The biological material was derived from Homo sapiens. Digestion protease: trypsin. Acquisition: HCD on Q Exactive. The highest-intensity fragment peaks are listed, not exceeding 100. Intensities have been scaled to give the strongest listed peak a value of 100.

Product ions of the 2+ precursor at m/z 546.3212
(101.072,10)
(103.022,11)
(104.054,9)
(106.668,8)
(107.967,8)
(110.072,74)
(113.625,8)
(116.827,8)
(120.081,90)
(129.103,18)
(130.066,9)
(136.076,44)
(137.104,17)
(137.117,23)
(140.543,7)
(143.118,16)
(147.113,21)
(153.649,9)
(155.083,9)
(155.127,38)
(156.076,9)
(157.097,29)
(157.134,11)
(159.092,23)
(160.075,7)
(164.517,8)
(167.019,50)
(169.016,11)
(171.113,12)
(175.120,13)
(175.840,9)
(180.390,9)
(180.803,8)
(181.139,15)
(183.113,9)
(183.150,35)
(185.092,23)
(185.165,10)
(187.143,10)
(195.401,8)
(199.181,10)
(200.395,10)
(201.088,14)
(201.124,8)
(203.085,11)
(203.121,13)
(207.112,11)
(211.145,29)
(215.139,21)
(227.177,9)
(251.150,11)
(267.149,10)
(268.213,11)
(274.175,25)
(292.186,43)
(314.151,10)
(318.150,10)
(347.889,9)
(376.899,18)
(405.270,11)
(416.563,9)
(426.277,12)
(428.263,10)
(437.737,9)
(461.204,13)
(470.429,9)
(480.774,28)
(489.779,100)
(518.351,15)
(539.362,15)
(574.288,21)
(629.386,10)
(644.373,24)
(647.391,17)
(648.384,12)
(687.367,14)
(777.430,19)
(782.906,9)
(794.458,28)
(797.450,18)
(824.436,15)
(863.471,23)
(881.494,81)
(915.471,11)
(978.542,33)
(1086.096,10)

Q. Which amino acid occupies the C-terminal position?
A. K (lysine).

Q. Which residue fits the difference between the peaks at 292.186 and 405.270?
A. Gap of 113.084 observed, consistent with residue mass 113.084 for leucine or isoleucine (L/I).

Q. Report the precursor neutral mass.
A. 1090.628 Da, where the mass equals 2 times (m/z − 1.00728).

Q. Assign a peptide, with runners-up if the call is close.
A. LPSFELLHK[Label:13C(6)15N(2)]
How sure: 0.99

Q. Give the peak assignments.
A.
489.779 y8^2
120.081 imm. F
881.494 y7
110.072 imm. H
292.186 y2
155.127 y1
183.150 a2
978.542 y8
157.097 int(PS-CO)
211.145 b2
480.774 y8-H2O^2
794.458 y6
274.175 y2-H2O
137.117 y1-H2O
863.471 y7-H2O
185.092 int(PS)
574.288 b5
777.430 y6-NH3
647.391 y5
518.351 y4
687.367 b6
461.204 int(PSFE)
405.270 y3
251.150 int(LH)
629.386 y5-H2O
199.181 int(LL-CO)
227.177 int(LL)